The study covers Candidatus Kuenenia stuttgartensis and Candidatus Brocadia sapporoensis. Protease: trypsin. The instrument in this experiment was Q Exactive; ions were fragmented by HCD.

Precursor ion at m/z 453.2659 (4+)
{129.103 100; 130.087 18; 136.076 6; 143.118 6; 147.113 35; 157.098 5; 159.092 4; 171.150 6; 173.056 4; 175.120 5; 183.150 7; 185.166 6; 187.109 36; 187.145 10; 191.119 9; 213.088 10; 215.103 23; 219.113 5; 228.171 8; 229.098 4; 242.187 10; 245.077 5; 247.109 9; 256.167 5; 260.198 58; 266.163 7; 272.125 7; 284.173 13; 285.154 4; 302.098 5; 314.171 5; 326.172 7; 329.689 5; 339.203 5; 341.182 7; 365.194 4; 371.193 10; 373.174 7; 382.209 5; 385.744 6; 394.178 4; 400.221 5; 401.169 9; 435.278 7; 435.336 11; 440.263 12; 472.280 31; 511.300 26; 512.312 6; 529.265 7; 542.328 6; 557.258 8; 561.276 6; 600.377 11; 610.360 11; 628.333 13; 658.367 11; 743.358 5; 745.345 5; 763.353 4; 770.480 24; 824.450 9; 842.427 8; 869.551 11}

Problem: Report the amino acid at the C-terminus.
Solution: Lysine, written K.

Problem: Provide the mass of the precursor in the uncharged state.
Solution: Take the m/z, subtract 1.00728, multiply what remains by 4, and you get 1809.034 Da.

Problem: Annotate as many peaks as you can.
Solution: 129.103: y1-H2O; 130.087: y1-NH3; 147.113: y1; 228.171: b2; 242.187: y2-H2O; 256.167: internal-VVG; 260.198: y2; 272.125: internal-VGD; 302.098: internal-GDE; 314.171: internal-VDV; 326.172: internal-PDI; 341.182: internal-KPD; 371.193: internal-DVVG; 385.744: y7++; 400.221: internal-KVGD; 401.169: internal-VGDE; 435.278: y8++; 472.280: y4; 542.328: y10++; 600.377: y5; 628.333: b6; 770.480: y7; 842.427: b8; 869.551: y8

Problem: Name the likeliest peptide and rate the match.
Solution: VKVGDEVDVVGIKPDIK, very strong

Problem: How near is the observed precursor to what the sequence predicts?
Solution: Computed m/z 453.2635, giving +5.4 ppm error.

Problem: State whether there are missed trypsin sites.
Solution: The sequence shows 1: after K2.